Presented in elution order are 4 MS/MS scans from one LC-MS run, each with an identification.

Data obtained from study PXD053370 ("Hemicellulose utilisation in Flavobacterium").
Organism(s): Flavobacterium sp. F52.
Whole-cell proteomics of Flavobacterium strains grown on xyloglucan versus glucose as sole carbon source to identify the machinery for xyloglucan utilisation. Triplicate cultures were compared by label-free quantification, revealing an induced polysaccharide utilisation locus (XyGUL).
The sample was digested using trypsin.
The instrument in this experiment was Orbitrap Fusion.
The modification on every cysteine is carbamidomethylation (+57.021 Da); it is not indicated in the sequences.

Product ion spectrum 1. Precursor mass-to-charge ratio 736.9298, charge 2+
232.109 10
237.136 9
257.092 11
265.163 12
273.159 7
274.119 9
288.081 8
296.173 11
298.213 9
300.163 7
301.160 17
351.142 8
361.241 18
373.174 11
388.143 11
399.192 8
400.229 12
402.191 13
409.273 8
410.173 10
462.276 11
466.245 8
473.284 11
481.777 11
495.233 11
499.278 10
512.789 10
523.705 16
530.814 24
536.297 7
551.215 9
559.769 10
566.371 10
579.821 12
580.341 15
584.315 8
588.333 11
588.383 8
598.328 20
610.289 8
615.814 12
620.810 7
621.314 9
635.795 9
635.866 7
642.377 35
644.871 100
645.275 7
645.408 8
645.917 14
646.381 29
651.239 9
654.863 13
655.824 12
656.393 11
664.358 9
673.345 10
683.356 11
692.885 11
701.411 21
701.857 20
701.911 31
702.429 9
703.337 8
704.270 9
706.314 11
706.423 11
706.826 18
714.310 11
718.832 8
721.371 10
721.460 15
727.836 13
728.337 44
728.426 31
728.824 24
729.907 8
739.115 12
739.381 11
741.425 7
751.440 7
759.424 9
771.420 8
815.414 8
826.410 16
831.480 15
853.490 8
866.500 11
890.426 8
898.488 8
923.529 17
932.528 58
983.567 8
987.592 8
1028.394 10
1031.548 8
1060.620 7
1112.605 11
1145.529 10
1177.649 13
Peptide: AIIDKTELVETIK 99%
Elemental formula: C66H117N15O22
Mass error: -3.2 ppm
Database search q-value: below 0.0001
Fragment annotation: 298.21 b3, 361.24 y3, 530.81 y9++, 579.82 y10-NH3++, 588.33 y10++, 598.33 b11-H2O++, 635.87 y11-H2O++, 642.38 b6, 644.87 y11++, 654.86 b12-H2O++, 701.41 y12++, 701.91 y12++ isotope, 702.43 y6, 728.43 prec-NH3++, 771.42 b7, 831.48 y7, 866.50 b8-H2O, 932.53 y8, 983.57 b9, 1060.62 y9, 1112.61 b10

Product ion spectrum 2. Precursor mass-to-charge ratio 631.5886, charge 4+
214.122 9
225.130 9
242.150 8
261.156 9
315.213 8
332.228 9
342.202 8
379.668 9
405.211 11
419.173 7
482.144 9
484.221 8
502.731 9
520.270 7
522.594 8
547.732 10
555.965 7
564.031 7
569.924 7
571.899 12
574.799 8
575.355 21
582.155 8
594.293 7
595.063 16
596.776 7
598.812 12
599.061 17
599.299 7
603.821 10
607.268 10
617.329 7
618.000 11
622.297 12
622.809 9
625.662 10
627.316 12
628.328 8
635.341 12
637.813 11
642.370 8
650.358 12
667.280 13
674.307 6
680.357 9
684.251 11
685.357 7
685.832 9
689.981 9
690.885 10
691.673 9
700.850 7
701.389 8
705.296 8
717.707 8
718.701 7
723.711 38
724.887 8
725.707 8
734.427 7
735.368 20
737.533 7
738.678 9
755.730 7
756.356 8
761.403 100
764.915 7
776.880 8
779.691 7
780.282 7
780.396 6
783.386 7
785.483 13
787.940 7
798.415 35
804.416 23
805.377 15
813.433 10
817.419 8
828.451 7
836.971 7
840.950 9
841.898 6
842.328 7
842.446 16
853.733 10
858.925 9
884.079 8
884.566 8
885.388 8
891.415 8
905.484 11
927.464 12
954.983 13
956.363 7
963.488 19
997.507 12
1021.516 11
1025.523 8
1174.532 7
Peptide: IQIMIDKGMDNDKHVLQGLINK 90%
Elemental formula: C109H187N31O33S2
Mass error: -3.8 ppm
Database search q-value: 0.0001
Fragment annotation: 242.15 b2, 261.16 y2, 575.36 y10++, 723.71 y19+++, 761.40 y20+++, 785.48 y7, 804.42 y14-NH3++, 884.57 y8, 905.48 y16++

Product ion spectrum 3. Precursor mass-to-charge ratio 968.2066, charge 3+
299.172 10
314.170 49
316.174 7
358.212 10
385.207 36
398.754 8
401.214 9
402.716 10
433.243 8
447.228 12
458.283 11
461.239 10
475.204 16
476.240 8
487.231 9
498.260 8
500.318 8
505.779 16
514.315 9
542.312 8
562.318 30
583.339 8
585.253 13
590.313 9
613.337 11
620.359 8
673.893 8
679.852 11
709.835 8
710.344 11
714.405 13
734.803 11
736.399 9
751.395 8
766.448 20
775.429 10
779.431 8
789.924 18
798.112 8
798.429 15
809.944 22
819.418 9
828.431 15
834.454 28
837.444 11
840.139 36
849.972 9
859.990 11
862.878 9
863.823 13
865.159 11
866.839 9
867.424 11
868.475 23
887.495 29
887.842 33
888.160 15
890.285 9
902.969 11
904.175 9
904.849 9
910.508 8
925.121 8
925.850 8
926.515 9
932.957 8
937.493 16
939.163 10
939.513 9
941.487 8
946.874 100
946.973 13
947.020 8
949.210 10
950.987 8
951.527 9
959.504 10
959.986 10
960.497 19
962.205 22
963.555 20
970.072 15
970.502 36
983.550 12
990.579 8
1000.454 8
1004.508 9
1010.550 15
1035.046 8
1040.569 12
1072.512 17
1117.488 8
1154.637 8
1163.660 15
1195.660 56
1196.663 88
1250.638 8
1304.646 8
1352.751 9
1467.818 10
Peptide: IEAAKPTIDAILAQGGSVILM(ox)SHLGRPK 90%
Elemental formula: C128H220N36O38S
Mass error: -4.5 ppm
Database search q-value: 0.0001
Fragment annotation: 314.17 b3, 385.21 b4, 461.24 internal ILM(ox)S, 505.78 b10++, 562.32 b11++, 775.43 b16++, 789.92 y15-NH3++, 798.43 y15++, 809.94 b17-H2O++, 863.82 y25+++, 868.48 b18++, 887.50 y26+++, 939.51 b9, 941.49 y8, 946.87 prec-CH4SO+++, 962.21 prec-H2O+++, 990.58 y9-CH4SO, 1010.55 b10, 1163.66 y23-CH4SO++, 1195.66 y23++, 1467.82 y14

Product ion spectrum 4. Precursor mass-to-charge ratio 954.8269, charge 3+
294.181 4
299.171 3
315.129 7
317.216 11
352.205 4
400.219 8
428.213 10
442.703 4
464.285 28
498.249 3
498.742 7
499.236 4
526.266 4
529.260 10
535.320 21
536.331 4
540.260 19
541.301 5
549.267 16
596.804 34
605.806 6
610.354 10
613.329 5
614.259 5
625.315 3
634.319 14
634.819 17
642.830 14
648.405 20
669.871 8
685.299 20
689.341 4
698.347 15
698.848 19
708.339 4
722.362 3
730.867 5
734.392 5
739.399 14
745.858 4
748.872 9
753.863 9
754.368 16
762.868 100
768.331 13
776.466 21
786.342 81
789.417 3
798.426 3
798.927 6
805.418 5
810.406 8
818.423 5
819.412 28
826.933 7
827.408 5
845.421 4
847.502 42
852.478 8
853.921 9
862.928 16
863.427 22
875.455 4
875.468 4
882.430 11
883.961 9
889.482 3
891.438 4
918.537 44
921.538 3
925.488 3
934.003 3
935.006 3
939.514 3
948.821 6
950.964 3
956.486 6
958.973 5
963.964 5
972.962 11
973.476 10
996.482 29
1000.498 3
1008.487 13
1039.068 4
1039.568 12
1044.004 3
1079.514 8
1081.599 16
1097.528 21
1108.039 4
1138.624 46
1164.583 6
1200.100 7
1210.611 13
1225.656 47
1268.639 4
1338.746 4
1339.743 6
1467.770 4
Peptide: THLM(ox)DATPLTLGQEISGYAAQLAFGLK 99%
Elemental formula: C128H204N32O40S
Mass error: -1.6 ppm
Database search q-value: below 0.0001
Fragment annotation: 299.17 internal LGQ, 315.13 internal GQE, 317.22 y3, 400.22 internal TLGQ, 428.21 internal LGQE, 464.29 y4, 498.74 b9++, 499.24 b4, 535.32 y5, 540.26 b10-H2O++, 541.30 y10++, 549.27 b10++, 596.80 b11-H2O++, 605.81 b11++, 610.35 internal PLTLGQ, 613.33 y12++, 614.26 b5, 625.32 b12-H2O++, 634.32 b12++, 634.82 b12++ isotope, 648.41 y6, 669.87 y13++, 685.30 b6, 689.34 b13-H2O++, 698.35 b13++, 698.85 b13++ isotope, 734.39 y14++, 753.86 b14-H2O++, 754.37 b14-NH3++, 762.87 b14++, 768.33 b7-H2O, 776.47 y7, 786.34 b7, 789.42 y15-H2O++, 798.43 y15++, 798.93 y15++ isotope, 810.41 b15-H2O++, 818.42 y16-NH3++, 819.41 b15++, 826.93 y16++, 847.50 y8, 853.92 b16-H2O++, 862.93 b16++, 863.43 b16++ isotope, 875.46 y25+++, 882.43 b17-H2O++, 891.44 b17++, 918.54 y9, 925.49 y18-NH3++, 934.00 y18++, 948.82 prec-H2O+++, 963.96 b18-H2O++, 972.96 b18++, 996.48 b9, 1008.49 b19++, 1039.07 y20++, 1044.00 b20++, 1079.51 b10-H2O, 1081.60 y10, 1097.53 b10, 1108.04 b21++, 1138.62 y11, 1164.58 b22++, 1200.10 b23++, 1210.61 b11, 1225.66 y12, 1338.75 y13, 1339.74 y13 isotope, 1467.77 y14